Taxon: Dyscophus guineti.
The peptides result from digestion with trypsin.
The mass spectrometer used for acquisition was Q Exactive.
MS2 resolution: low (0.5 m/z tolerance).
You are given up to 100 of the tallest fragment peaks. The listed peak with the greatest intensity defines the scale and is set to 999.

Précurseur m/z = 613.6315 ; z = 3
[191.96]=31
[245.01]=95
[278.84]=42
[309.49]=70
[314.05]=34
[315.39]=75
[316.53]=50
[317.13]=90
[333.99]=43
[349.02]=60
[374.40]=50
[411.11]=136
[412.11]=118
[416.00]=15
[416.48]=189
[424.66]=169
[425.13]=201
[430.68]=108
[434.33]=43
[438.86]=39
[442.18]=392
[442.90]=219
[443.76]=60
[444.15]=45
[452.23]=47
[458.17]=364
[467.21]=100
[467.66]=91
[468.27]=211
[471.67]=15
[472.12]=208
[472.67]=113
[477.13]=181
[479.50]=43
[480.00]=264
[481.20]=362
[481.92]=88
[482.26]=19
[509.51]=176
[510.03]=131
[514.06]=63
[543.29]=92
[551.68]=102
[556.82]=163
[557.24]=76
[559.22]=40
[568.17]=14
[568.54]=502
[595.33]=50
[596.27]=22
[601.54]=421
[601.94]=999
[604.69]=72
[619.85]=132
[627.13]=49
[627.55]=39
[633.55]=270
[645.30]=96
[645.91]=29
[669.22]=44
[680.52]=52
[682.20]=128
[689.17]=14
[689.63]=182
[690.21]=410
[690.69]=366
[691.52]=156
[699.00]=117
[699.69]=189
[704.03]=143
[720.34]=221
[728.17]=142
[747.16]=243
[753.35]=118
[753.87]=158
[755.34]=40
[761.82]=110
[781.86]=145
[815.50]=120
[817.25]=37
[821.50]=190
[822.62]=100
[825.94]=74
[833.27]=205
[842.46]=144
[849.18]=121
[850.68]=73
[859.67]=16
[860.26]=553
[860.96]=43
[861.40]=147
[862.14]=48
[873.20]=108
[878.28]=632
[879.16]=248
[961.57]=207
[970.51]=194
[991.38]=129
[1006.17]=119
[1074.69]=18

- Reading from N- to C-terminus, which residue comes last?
  Lysine, written K.

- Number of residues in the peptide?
  A total of 16 residues.

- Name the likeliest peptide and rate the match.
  {"GMKPWM[+15.9949]TIGTYDPPTK": "95%"}

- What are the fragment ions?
  m/z 317.13: b3+
m/z 424.66: b7++
m/z 442.18: y4+
m/z 481.20: b8++
m/z 510.03: b9++
m/z 557.24: y5+
m/z 690.21: b12-H2O++
m/z 720.34: y6+
m/z 747.16: b6+
m/z 761.82: y13++
m/z 821.50: y7+
m/z 822.62: y7+ 13C
m/z 825.94: y14++
m/z 878.28: y8+
m/z 879.16: y8+ 13C
m/z 961.57: b8+
m/z 991.38: y9+

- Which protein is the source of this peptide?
  PRIT domain-containing protein (A0AAU7BBB6), residues 930 to 945.